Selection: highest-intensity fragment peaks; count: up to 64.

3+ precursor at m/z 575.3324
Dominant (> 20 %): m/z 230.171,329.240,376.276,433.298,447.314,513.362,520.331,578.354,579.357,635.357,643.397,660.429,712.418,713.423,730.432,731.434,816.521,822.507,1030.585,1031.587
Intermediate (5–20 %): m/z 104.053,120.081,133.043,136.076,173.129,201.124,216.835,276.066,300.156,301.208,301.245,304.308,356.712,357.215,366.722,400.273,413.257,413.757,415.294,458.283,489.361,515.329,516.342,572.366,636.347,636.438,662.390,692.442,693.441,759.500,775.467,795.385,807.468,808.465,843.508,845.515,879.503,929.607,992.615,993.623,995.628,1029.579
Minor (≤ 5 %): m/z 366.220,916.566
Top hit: [TMT6plex]-AVLFVGLC[Carbamidomethyl]DSGK[TMT6plex]
Reliability: 0.99
Elemental formula: C72[13C]8H132N16[15N]2O21S
Theoretical neutral mass: 1722.9744 Da
Intensity explained: 35%
Backbone bonds with an ion: 11 of 11
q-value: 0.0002
Neutral mass: 1722.975 Da
What each peak is: F immonium (120.081) | C(cam) immonium (133.043) | tag ion (230.171) | b1 (301.208) | y1 (376.276) | b2 (400.273) | y2 (433.298) | b3 (513.362) | y3 (520.331) | y4 (635.357) | b4 (660.429) | b5 (759.500) | y5 (795.385) | b6 (816.521) | b7 (929.607)

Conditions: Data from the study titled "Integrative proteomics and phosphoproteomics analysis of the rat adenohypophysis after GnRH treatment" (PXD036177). The origin of the sample is Rattus norvegicus. Sample details: material: adenohypophysis; multiplexed conditions: negative control and GnRH (gonadorelin) treated. Enzyme: trypsin. Fragmentation: HCD; instrument: Q Exactive HF.